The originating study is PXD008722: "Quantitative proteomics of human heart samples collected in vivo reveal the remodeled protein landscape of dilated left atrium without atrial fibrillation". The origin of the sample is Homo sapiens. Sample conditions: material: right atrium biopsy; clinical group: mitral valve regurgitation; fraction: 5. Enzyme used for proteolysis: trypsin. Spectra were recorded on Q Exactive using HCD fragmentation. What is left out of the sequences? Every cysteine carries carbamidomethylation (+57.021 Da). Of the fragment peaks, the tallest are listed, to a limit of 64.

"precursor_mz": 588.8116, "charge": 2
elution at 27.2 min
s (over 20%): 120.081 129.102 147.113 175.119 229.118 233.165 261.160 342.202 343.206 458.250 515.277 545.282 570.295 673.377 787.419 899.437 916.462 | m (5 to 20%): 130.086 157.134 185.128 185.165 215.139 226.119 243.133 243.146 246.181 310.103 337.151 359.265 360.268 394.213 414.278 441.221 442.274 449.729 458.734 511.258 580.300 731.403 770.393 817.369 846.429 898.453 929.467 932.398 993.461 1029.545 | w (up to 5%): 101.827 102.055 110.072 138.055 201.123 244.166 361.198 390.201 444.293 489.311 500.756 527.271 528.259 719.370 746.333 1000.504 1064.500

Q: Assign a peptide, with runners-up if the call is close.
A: FLENKSPWR - firm, 99%

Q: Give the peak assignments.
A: 102.055: imm E | 120.081: imm F | 175.119: y1+ | 215.139: int. LE-CO | 233.165: a2+ | 243.133: int. LE | 243.146: b2-H2O+ | 261.160: b2+ | 361.198: y2+ | 390.201: b3+ | 394.213: y6++ | 441.221: y3-NH3+ | 449.729: y7-H2O++ | 458.250: y3+ | 458.734: y7++ | 515.277: y8++ | 527.271: y4-H2O+ | 528.259: y4-NH3+ | 545.282: y4+ | 580.300: precursor-NH3++ | 673.377: y5+ | 719.370: b6+ | 770.393: y6-NH3+ | 787.419: y6+ | 898.453: y7-H2O+ | 899.437: y7-NH3+ | 916.462: y7+ | 1029.545: y8+

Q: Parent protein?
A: NADH dehydrogenase [ubiquinone] 1 beta subcomplex subunit 6 (NDUFB6, O95139), residues 50 to 58.